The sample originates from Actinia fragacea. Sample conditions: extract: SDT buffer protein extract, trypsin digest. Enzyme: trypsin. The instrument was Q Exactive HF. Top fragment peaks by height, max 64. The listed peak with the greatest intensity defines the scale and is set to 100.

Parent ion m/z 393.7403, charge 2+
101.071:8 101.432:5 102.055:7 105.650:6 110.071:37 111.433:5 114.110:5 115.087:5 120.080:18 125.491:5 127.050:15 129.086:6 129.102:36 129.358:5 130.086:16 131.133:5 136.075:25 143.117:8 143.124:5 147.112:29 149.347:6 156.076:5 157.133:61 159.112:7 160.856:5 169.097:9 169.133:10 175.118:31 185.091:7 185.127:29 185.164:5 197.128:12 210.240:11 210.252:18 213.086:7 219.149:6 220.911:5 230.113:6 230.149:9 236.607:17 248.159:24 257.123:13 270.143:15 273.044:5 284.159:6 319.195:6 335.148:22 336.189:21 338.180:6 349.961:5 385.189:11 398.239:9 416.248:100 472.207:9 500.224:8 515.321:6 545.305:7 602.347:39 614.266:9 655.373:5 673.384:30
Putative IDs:
1. LASVPATK | 0.99
Modified residues: none; Monoisotopic mass: 785.4647 Da; Precursor error: +1.7 ppm; Matched intensity: 52%; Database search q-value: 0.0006; Precursor neutral mass: 785.466 Da; Residues the ladder does not order: none
Fragment assignments: 147.112 y1+ | 248.159 y2+ | 319.195 y3+ | 416.248 y4+ | 515.321 y5+ | 602.347 y6+ | 673.384 y7+ | 185.127 b2+ | 129.102 y1-H2O+ | 130.086 y1-NH3+ | 230.149 y2-H2O+ | 398.239 y4-H2O+ | 655.373 y7-H2O+ | 157.133 a2+ | 169.097 int PA | 169.133 int VP-CO | 197.128 int VP | 270.143 int PAT | 284.159 int SVP